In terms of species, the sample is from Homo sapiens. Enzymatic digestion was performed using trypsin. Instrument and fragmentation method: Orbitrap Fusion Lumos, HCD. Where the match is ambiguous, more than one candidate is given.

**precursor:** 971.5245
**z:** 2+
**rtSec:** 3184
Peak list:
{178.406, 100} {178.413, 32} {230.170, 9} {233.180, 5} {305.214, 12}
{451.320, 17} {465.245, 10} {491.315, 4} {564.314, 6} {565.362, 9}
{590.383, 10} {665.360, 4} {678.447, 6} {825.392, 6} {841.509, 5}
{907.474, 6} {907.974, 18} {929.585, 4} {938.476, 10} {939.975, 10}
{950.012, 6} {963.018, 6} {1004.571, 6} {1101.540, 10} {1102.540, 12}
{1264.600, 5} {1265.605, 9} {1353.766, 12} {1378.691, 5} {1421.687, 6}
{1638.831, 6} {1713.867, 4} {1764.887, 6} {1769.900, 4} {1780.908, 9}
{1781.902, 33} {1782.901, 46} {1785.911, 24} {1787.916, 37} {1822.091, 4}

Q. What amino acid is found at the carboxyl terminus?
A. Lysine [K].

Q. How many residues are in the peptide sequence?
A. Length: 10 residues.

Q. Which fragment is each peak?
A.
intact tag: 305.21
y1: 451.32
b1: 465.25
b2: 564.31
y2: 565.36
b3: 665.36
y3: 678.45
b4: 825.39
y4: 841.51
b5: 938.48
parent-NH3^2: 963.02
y5: 1004.57
b6: 1101.54
b6+i: 1102.54
b7: 1264.60

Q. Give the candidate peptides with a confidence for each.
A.
1. [TMTpro]-C[Carbamidomethyl]VTC[Carbamidomethyl]IYYLNK[TMTpro] - 99%

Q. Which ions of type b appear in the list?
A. b1, b2, b3, b4, b5, b6 and b7.